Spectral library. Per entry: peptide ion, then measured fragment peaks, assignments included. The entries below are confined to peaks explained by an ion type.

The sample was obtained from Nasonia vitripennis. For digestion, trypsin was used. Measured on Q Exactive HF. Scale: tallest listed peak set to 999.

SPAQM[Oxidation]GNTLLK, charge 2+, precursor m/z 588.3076
84.045	281	imm(Q-NH3)
84.081	503	imm(K-NH3)
86.097	749	imm(L/I)
101.071	298	imm(Q)
101.108	63	imm(K)
129.102	999	y1-H2O
130.086	343	y1-NH3
141.102	47	int(PA-CO)
147.112	709	y1
157.097	510	a2
169.097	47	int(PA)
185.091	481	b2
200.102	77	int(AQ)
228.132	41	a3
238.118	137	b3-H2O
256.128	200	b3
260.197	301	y2
297.155	49	int(PAQ)
373.278	40	y3
384.187	148	b4
460.742	40	y8^2
496.259	48	y9^2
512.788	131	y10-CH4SO^2
544.791	487	y10^2
645.397	246	y6
728.424	159	y7-CH4SO
792.422	239	y7
856.485	57	y8-CH4SO
898.403	139	b9-H2O
903.459	43	y8-NH3
920.488	120	y8
991.527	251	y9
ID confidence: confident

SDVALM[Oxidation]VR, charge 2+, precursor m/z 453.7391
72.081	666	imm(V)
86.097	999	imm(L/I)
88.040	44	imm(D)
104.053	61	imm(M)
112.087	15	imm(R-NH3)
129.113	18	imm(R)
158.093	15	y1-NH3
175.071	60	a2
175.119	128	y1
203.066	111	b2
259.147	15	y4-NH3^2
274.186	17	y2
284.197	13	int(VAL)
302.136	60	b3
421.224	14	y3
470.308	50	y4-CH4SO
534.307	108	y4
541.345	93	y5-CH4SO
605.343	164	y5
640.414	29	y6-CH4SO
704.410	35	y6
ID confidence: confident

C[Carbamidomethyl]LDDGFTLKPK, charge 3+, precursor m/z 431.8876
120.081	999	imm(F)
129.102	552	y1-H2O
130.086	30	y1-NH3
133.043	188	a1
147.113	146	y1
226.154	178	y2-H2O
244.165	739	y2
246.127	461	a2
274.121	34	b2
288.082	78	int(DDG)
293.699	23	y5^2
372.259	144	y3
389.145	61	b3
395.744	30	y7^2
444.253	23	y8-H2O^2
485.347	133	y4
501.761	30	y9-H2O^2
510.772	54	y9^2
511.274	61	y9^2 13C
543.188	20	b5-H2O
561.195	61	b5
586.392	260	y5
733.462	21	y6
ID confidence: confident

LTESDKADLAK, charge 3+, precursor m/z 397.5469
84.045	46	imm(E-H2O)
84.081	236	imm(K-NH3)
86.097	999	imm(L/I)
102.055	28	imm(E)
129.102	469	y1-H2O
130.086	184	y1-NH3
147.113	300	y1
187.144	205	a2
197.128	55	b2-H2O
200.139	45	y2-H2O
203.102	260	int(TE-CO)
213.086	53	int(TE-H2O)
215.139	106	b2
218.149	124	y2
231.098	146	int(TE)
300.155	17	int(ADL)
331.234	115	y3
371.189	17	int(ADLA)
380.711	17	y7^2
424.230	130	y8^2
446.258	52	y4
479.746	215	y9-H2O^2
488.750	123	y9^2
517.300	108	y5
530.268	28	y10-H2O^2
539.273	245	y10^2
645.392	63	y6
760.411	63	y7
842.380	19	b8-H2O
847.449	227	y8
ID confidence: confident